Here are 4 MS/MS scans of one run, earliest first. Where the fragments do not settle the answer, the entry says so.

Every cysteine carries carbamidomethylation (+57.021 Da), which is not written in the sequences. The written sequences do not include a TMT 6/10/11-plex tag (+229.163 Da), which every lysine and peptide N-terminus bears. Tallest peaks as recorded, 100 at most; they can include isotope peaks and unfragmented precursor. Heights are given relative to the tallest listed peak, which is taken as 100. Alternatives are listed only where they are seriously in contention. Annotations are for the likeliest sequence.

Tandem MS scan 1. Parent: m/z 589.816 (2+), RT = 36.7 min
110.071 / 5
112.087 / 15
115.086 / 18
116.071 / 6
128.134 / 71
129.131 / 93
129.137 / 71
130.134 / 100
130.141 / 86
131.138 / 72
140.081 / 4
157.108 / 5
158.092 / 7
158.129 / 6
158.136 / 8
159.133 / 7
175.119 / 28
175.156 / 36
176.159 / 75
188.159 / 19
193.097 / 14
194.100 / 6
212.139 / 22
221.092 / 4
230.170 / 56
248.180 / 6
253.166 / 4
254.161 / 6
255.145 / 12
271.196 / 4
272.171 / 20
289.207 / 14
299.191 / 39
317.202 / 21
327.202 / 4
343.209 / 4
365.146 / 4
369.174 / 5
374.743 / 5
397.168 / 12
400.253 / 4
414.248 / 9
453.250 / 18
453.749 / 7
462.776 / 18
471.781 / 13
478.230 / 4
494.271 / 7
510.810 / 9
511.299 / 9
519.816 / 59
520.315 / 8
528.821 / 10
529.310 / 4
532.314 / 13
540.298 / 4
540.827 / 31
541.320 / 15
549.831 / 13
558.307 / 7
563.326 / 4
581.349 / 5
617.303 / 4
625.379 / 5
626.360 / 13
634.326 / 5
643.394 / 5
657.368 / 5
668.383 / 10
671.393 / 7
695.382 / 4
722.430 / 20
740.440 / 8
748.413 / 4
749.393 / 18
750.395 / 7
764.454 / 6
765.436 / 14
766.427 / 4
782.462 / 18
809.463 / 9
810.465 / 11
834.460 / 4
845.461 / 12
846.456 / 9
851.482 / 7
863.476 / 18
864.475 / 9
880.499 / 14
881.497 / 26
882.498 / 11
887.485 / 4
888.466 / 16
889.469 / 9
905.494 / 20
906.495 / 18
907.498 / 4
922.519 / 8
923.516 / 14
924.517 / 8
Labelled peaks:
y1+	175.119
y2+	272.171
y6++	343.209
y7+	782.462
b1+	397.168
y1-H2O+	157.108
y1-NH3+	158.092
y2-H2O+	254.161
y2-NH3+	255.145
y5-NH3+	581.349
y6-NH3+	668.383
y7-H2O+	764.454
y7-NH3+	765.436
b4-H3PO4+	540.298
a1+	369.174
precursor-H3PO4++	540.827
imm R-NH3	112.087
whole tag	230.170
tag reporter	128.134
tag reporter	129.131
tag reporter	129.137
tag reporter	130.134
tag reporter	130.141
tag reporter	131.138
Ranking:
  S[+79.9663]PSGLRPR - very high, 99%
Theoretical neutral mass: 1177.6172 Da | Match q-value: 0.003 | Residues the ladder does not order: S3-R6

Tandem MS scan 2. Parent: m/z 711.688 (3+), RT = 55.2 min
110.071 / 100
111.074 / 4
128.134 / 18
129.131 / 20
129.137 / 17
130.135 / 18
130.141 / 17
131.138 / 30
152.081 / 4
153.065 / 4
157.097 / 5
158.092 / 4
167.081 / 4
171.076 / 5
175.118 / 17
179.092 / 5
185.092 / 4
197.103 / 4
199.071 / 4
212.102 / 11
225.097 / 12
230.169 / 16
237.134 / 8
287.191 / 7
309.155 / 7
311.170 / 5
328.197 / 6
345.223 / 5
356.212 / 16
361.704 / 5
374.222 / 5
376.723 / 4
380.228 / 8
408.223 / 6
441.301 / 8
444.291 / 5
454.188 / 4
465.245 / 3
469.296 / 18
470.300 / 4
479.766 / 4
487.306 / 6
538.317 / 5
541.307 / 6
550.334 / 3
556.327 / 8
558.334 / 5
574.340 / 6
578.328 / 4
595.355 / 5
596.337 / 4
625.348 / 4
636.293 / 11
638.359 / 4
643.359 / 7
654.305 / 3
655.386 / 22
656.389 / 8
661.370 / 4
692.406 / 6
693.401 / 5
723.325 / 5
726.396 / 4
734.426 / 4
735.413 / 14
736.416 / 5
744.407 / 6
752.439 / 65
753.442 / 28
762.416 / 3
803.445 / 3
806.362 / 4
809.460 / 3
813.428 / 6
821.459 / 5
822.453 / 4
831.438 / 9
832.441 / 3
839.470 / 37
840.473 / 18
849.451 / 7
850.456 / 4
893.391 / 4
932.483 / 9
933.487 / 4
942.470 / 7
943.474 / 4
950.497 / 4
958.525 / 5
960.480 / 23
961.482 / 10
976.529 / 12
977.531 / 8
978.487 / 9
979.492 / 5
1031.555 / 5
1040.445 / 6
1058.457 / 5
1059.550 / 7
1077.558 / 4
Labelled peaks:
y1+	175.118
y3+	345.223
y4+	444.291
y5+	558.334
y6+	655.386
y6++	328.197
y7+	752.439
y7++	376.723
y8+	839.470
y9+	976.529
b1+	287.191
b2+	454.188
b4+	654.305
b8+	1058.457
y1-NH3+	158.092
y5-NH3+	541.307
y6-NH3+	638.359
y7-NH3+	735.413
y8-H2O+	821.459
y9-H2O+	958.525
y9-H2O++	479.766
b2-H3PO4+	356.212
b3-H3PO4+	469.296
b4-H3PO4+	556.327
b4-H2O+	636.293
b5-H3PO4+	643.359
b5-H2O+	723.325
b6-H3PO4+	744.407
b7-H3PO4+	831.438
b8-H3PO4+	960.480
b8-H2O+	1040.445
b9-H3PO4+	1059.550
internal VG	157.097
internal SP-H2O	167.081
internal SP	185.092
internal HS-CO	197.103
internal PN	212.102
internal HS	225.097
internal VH	237.134
internal PPN	309.155
internal PNV	311.170
internal PPNV	408.223
internal PPNVG	465.245
internal PPNVGL	578.328
imm H	110.071
whole tag	230.169
tag reporter	128.134
tag reporter	129.131
tag reporter	129.137
tag reporter	130.135
tag reporter	130.141
tag reporter	131.138
imm H 13C	111.074
b3-H3PO4+ 13C	470.300
y6+ 13C	656.389
y7-NH3+ 13C	736.416
y7+ 13C	753.442
b7-H3PO4+ 13C	832.441
y8+ 13C	840.473
b8-H3PO4+ 13C	961.482
y9+ 13C	977.531
Ranking:
  GS[+79.9663]ISSTSEVHSPPNVGLR - low, 50%
  GSISSTS[+79.9663]EVHSPPNVGLR - very low, 15%
  GSISS[+79.9663]TSEVHSPPNVGLR - very low, 10%
  GSIS[+79.9663]STSEVHSPPNVGLR - very low, 10%
The site of the modification is ambiguous.

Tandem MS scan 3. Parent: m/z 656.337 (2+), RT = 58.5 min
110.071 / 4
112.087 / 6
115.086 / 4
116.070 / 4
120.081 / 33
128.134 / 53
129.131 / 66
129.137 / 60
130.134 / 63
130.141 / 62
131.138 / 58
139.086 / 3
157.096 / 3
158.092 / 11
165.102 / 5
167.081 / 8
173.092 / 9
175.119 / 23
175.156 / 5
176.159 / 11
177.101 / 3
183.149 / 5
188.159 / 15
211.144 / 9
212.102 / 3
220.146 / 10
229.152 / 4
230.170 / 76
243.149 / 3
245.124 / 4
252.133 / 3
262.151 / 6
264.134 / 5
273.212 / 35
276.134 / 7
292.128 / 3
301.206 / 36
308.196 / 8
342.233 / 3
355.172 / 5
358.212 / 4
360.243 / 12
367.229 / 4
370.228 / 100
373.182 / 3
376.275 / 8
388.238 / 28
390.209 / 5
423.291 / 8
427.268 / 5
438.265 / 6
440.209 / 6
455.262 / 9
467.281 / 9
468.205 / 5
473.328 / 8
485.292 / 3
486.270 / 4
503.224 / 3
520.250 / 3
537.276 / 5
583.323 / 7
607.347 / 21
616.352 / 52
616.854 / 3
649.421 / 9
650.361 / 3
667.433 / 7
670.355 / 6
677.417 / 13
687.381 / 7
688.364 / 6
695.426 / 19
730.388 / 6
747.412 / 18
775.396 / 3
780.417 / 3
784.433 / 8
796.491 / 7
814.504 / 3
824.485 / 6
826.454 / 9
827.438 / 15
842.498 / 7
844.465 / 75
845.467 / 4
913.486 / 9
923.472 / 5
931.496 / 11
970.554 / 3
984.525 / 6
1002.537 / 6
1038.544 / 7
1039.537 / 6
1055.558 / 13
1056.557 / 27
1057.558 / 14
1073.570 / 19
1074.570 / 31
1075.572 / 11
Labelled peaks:
y1+	175.119
y2+	262.151
y3+	390.209
y4+	537.276
y5+	650.361
y6+	747.412
y7+	844.465
b1+	301.206
b2+	468.205
b5+	775.396
y1-NH3+	158.092
y2-NH3+	245.124
y3-NH3+	373.182
y4-NH3+	520.250
y6-NH3+	730.388
y7-H2O+	826.454
y7-NH3+	827.438
y8-H3PO4+	913.486
b2-H3PO4+	370.228
b3-H3PO4+	467.281
b5-H3PO4+	677.417
b6-H3PO4+	824.485
a1+	273.212
a2+	440.209
precursor-H3PO4++	607.347
internal PL-CO	183.149
internal PL	211.144
internal FQ	276.134
internal PPL	308.196
internal PLF	358.212
internal PPLF	455.262
internal PLFQ	486.270
internal PPLFQ	583.323
internal PPLFQS	670.355
imm R-NH3	112.087
imm F	120.081
whole tag	230.170
tag reporter	128.134
tag reporter	129.131
tag reporter	129.137
tag reporter	130.134
tag reporter	130.141
tag reporter	131.138
y7+ 13C	845.467
Ranking:
  AS[+79.9663]PPLFQSR - very high, 99%
Theoretical neutral mass: 1310.6587 Da | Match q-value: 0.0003 | Residues the ladder does not order: none

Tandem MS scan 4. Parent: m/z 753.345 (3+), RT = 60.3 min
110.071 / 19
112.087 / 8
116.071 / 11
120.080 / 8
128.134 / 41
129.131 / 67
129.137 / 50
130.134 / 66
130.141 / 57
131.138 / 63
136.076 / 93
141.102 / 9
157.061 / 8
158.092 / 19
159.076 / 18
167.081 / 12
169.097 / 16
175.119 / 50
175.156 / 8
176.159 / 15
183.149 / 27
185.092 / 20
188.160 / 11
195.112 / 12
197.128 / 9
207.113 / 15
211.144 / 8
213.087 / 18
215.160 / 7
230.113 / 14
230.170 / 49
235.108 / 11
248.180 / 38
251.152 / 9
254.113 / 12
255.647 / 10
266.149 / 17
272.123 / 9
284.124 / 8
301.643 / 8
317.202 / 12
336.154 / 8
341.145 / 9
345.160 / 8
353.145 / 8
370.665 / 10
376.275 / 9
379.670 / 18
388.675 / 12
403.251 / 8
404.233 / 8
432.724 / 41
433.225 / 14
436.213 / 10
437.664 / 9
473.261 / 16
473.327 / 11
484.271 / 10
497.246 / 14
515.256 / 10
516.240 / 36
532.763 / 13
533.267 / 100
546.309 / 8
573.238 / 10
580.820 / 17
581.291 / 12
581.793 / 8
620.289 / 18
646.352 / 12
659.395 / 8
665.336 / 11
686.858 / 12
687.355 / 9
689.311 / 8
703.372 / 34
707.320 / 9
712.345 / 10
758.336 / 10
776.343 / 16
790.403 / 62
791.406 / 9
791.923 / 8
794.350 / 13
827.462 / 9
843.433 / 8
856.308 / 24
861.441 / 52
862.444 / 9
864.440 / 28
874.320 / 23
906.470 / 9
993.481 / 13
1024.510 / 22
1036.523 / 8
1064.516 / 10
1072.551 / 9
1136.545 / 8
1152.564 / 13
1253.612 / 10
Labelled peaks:
y1+	175.119
y4+	436.213
y5+	533.267
y6+	646.352
y7+	703.372
y8+	790.403
y9+	861.441
y10+	1024.510
y12+	1152.564
y13+	1253.612
b1+	317.202
b2+	404.233
y1-NH3+	158.092
y5-H2O+	515.256
y5-NH3+	516.240
y9-H2O+	843.433
b4-H3PO4+	620.289
b5-H3PO4+	707.320
b6-H3PO4+	794.350
b6-H2O+	874.320
b10-H3PO4+	1136.545
internal TG	159.076
internal PS-H2O	167.081
internal IP-CO	183.149
internal PS	185.092
internal AY-CO	207.113
internal IP	211.144
internal TGA	230.113
internal AY	235.108
internal PSS-H2O	254.113
internal PSS	272.123
imm R-NH3	112.087
imm Y	136.076
whole tag	230.170
tag reporter	128.134
tag reporter	129.131
tag reporter	129.137
tag reporter	130.134
tag reporter	130.141
tag reporter	131.138
y8+ 13C	791.406
y9+ 13C	862.444
Ranking:
  SSS[+79.9663]M[+15.9949]SSLTGAYASGIPSSSR - high, 90%
  SS[+79.9663]SM[+15.9949]SSLTGAYASGIPSSSR - very low, 5%
The site of the modification is ambiguous.
Theoretical neutral mass: 2257.0136 Da | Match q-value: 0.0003 | Residues the ladder does not order: S3-L7, G9-A10

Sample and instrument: The sample was prepared from Homo sapiens. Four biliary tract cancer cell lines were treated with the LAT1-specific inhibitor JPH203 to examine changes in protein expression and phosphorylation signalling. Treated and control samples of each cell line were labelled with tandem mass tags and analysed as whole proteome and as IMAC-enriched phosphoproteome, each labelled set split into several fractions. The sample: strain: KKU-100; material: biliary tract cancer cells; extract: IMAC phosphopeptide enrichment. Digestion enzyme: trypsin. Acquisition was done on Q Exactive.